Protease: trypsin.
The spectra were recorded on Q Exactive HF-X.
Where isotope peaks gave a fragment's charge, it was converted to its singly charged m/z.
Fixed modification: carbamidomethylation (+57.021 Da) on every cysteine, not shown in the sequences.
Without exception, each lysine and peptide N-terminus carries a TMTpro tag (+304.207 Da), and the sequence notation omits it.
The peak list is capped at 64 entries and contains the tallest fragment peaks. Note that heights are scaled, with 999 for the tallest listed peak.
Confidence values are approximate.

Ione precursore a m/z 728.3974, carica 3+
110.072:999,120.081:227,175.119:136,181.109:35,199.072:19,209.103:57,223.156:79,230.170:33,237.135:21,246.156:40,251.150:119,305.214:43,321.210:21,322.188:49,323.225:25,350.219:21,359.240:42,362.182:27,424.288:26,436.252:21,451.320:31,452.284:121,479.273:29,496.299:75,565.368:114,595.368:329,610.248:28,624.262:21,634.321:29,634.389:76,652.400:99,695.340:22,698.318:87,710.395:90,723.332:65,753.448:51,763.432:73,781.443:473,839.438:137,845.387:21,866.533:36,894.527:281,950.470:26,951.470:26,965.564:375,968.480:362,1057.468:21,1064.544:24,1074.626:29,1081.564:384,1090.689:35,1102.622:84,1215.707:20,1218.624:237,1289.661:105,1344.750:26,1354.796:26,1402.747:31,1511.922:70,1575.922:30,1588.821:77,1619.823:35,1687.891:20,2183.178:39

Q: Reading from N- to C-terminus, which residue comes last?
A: Arginine (R).

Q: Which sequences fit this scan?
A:
1. FLSELAHLEEDVHLAR [99%]

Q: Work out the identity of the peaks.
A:
imm. H	110.07
imm. F	120.08
y1	175.12
int(AH-CO)	181.11
int(AH)	209.10
int(HL-CO)	223.16
int(VH)	237.14
y2	246.16
int(HL)	251.15
whole tag	305.21
int(LAH)	322.19
int(VHL)	350.22
y3	359.24
a1	424.29
b1	452.28
y4-NH3	479.27
y4	496.30
b2	565.37
y5	595.37
b3-H2O	634.39
b3	652.40
y6	710.40
a4	753.45
b4-H2O	763.43
b4	781.44
y7	839.44
a5	866.53
b5	894.53
y8-H2O	950.47
y8-H2O M+1	951.47
b6	965.56
y8	968.48
y9-NH3	1064.54
a7	1074.63
y9	1081.56
b7	1102.62
b8	1215.71
y10	1218.62
y11	1289.66
b9	1344.75
y12	1402.75
b11	1588.82
b12	1687.89
precursor	2183.18

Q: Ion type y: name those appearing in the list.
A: y1, y2, y3, y4, y5, y6, y7, y8, y9, y10, y11 and y12.